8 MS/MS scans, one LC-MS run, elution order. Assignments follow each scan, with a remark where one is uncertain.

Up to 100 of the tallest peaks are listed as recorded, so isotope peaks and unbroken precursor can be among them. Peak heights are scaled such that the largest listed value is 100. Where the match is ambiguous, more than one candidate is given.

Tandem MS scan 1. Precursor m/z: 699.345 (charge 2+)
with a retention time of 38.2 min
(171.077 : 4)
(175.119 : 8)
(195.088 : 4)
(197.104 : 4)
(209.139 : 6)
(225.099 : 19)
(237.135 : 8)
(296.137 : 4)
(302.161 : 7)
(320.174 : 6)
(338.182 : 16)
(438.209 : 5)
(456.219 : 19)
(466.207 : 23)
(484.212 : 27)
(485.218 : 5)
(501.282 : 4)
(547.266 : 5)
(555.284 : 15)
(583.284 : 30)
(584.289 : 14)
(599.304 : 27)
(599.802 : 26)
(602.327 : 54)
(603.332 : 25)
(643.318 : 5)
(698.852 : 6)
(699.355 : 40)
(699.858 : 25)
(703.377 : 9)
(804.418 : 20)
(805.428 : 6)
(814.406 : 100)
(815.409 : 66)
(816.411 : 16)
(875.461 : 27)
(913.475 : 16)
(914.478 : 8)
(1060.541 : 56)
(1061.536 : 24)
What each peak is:
mz,ion
175.119,y1 +R
501.282,y4 +PQT
602.327,y5 +T
814.406,y7 +PD
913.475,y8 +V
484.212,b5
583.284,b6 +V
171.077,b2-H2O
466.207,b5-H2O
456.219,a5
197.104,int. SH-CO
209.139,int. HV-CO
225.099,int. SH
237.135,int. HV
296.137,int. ASH
485.218,b5 13C
584.289,b6 13C
603.332,y5 13C
815.409,y7 13C
816.411,y7 13C2
914.478,y8 13C
Sequence: STASHVPDTPQTR with an M+1 precursor (confidence 90%)
Elemental formula: C57H93N19O22; Stretches of unproven order: S1-H5, P7-D8, P10-T12

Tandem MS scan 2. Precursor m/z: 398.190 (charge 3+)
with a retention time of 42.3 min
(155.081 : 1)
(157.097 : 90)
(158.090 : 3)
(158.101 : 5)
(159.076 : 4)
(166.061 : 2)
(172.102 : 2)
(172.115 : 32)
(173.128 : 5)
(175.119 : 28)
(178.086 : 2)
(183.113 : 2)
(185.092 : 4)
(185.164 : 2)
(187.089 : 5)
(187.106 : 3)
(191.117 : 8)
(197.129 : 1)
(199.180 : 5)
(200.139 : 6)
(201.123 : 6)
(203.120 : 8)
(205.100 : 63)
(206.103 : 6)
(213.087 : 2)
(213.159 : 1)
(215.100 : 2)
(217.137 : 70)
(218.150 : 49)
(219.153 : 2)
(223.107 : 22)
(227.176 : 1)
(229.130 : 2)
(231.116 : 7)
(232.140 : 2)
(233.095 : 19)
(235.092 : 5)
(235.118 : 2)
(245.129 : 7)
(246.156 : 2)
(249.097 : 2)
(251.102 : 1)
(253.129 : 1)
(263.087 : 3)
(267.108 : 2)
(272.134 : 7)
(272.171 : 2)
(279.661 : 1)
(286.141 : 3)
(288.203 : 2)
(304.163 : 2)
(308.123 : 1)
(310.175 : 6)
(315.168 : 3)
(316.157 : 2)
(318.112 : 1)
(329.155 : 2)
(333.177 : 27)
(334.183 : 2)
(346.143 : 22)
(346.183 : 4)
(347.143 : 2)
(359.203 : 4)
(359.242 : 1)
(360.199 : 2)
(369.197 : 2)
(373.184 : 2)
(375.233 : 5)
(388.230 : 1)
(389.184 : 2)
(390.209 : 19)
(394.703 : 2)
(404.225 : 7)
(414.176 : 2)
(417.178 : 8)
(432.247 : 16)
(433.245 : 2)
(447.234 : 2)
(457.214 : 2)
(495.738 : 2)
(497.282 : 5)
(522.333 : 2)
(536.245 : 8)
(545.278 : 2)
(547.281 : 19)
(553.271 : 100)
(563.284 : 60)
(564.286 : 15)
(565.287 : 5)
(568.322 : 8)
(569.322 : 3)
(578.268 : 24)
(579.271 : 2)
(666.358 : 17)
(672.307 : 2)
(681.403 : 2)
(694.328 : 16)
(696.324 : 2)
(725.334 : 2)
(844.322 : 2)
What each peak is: none made
Sequence: no confident match

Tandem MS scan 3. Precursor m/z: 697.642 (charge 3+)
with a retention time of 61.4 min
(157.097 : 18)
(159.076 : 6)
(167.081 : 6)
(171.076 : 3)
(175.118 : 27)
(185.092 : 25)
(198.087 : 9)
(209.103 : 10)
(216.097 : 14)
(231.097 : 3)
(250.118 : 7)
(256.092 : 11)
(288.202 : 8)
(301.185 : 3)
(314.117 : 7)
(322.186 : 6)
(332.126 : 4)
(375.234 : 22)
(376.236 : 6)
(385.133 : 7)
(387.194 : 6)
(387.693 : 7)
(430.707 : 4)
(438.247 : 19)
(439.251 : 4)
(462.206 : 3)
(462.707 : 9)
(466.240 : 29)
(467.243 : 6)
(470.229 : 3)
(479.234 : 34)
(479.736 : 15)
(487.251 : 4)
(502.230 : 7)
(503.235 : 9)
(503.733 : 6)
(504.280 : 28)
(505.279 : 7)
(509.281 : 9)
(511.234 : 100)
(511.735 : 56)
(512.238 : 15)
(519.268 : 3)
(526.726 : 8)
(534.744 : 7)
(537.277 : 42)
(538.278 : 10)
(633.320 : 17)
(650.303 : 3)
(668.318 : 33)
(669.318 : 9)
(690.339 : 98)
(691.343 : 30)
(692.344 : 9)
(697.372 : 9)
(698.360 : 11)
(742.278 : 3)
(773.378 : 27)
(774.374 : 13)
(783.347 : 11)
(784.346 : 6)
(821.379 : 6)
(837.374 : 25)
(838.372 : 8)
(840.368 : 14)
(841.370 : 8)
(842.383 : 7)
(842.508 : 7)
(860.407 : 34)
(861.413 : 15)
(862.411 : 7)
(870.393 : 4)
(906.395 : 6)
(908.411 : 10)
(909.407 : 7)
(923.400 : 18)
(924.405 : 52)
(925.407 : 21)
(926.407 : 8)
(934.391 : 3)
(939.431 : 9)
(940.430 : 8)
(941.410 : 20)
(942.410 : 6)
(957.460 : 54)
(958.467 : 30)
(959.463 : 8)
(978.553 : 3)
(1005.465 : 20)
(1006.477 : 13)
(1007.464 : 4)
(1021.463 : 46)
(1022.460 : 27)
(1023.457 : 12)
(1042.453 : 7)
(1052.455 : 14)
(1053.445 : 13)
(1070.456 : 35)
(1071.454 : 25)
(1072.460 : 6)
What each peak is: none made
Sequence: none found
Part of the spectrum fits: GSALHAM[+15.9949]NGTEPSMGEESIR, charge 3, m/z 697.31; its peaks: y1 175.118, b3 216.097, y2 288.202, y3 375.234, b5 466.240, y4 504.280, b6 537.277, y5 633.320, y6 690.339, y7 821.379, y8 908.411, y9 1005.465

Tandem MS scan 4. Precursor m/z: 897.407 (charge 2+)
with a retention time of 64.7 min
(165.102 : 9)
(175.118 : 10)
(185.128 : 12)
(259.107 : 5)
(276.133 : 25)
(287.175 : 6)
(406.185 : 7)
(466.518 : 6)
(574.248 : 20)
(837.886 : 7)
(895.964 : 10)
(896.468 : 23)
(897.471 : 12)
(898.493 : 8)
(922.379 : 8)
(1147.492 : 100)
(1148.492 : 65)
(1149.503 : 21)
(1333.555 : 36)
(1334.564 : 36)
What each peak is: none made
Sequence: no confident match

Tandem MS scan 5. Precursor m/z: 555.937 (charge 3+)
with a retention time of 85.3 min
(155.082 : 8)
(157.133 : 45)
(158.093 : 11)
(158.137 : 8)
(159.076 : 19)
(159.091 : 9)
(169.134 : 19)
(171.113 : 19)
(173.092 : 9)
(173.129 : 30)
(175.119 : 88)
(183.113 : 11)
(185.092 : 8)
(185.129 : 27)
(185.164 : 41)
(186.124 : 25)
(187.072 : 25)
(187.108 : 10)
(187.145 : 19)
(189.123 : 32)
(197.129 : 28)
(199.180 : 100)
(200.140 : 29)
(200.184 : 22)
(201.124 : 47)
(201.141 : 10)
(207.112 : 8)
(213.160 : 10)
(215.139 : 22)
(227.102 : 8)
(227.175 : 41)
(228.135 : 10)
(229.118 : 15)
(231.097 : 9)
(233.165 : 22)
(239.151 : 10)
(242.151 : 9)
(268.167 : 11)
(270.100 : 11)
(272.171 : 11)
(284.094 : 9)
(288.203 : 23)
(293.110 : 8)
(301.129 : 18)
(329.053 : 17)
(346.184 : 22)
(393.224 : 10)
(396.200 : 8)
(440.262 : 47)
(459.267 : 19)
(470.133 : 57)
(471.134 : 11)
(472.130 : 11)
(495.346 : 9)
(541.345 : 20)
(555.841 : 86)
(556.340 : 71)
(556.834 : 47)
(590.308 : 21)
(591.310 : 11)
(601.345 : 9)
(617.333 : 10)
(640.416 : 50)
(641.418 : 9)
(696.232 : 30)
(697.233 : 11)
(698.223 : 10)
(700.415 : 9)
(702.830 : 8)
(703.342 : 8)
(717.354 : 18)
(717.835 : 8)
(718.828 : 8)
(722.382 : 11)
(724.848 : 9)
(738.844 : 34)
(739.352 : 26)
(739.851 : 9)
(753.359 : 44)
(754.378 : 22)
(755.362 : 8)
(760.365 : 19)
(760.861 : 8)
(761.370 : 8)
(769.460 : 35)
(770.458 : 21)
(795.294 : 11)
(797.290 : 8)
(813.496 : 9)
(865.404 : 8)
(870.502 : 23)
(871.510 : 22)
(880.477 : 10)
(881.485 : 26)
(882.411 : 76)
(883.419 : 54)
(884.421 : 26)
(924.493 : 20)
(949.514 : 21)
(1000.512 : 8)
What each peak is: none made
Sequence: unknown

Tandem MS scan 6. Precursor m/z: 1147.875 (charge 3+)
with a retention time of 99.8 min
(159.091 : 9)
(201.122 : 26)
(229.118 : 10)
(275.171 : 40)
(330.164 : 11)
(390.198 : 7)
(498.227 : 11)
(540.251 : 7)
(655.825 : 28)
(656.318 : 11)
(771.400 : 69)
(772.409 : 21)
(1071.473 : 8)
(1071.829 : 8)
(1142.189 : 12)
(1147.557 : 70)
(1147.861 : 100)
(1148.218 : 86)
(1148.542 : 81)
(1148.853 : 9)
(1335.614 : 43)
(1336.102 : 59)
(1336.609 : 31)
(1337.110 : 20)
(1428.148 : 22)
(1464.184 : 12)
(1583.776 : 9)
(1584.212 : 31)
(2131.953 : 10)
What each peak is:
mz,ion
275.171,y2 +QK
540.251,b5
1071.473,b10
1584.212,b28++
1142.189,precursor-NH3+++
330.164,int. EIS
Sequence: TSGFFDDVTTPQEREISHSLYDNRGNLSQK (confidence 25%); alternatively DITWASGLDENGRPIFNEDNRPGDPAAAADGAK with an M+1 precursor (confidence 25%)
Different peptides fit this precursor.

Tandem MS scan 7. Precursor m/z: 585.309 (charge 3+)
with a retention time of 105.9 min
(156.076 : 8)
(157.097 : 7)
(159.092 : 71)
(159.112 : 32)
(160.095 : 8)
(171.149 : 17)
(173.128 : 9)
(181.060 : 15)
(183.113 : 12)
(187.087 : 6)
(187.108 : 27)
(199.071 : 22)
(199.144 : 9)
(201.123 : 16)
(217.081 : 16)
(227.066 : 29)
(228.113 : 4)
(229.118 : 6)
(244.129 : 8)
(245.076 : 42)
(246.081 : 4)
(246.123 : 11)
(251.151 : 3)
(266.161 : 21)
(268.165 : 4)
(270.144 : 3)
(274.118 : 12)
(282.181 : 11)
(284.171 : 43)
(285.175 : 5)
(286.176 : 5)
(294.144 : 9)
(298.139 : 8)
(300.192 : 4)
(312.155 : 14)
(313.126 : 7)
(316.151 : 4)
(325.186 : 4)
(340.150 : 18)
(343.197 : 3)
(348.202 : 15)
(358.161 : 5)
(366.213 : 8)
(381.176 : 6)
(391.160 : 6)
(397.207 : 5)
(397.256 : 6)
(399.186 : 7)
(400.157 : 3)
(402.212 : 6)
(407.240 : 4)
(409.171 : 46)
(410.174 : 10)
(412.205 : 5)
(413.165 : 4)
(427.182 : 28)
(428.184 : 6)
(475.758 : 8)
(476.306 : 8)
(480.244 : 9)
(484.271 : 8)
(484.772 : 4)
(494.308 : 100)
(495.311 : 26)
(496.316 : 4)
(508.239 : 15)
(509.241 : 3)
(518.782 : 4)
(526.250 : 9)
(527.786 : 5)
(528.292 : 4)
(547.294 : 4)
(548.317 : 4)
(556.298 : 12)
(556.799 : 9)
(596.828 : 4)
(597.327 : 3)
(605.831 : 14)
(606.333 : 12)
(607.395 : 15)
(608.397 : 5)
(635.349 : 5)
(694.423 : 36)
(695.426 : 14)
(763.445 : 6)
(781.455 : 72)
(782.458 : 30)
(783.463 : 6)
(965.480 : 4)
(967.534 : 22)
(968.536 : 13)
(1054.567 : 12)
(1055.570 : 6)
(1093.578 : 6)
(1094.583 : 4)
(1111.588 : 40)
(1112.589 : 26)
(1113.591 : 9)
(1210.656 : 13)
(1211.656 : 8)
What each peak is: none made
Sequence: unidentified

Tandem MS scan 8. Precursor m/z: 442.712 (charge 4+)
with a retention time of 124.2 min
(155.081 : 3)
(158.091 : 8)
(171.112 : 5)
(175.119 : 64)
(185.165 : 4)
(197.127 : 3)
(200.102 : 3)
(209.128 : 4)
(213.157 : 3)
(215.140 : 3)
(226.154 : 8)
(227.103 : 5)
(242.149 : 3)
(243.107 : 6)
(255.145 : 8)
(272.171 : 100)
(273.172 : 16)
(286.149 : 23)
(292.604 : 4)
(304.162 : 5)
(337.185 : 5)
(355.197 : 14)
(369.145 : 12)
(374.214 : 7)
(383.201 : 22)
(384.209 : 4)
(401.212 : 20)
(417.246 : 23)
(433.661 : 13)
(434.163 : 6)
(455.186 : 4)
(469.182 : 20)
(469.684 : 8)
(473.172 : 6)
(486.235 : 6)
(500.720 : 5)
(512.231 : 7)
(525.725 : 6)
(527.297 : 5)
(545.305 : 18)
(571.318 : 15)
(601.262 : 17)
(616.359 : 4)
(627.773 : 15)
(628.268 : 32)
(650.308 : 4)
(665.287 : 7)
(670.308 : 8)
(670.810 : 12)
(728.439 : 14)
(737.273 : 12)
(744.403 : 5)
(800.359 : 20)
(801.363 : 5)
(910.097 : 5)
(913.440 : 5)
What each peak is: none made
Sequence: unknown

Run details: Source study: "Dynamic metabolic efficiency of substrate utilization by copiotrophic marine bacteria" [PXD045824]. The study covers Alteromonas macleodii and Ruegeria pomeroyi DSS-3. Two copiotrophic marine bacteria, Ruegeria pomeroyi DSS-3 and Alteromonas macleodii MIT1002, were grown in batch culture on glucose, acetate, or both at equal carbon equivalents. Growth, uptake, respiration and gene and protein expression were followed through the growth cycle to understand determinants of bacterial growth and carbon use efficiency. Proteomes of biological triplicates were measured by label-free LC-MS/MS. Sample conditions: strain: DSS-3; material: cells; medium: acetate. Cleaved with trypsin. Acquired on Orbitrap Fusion.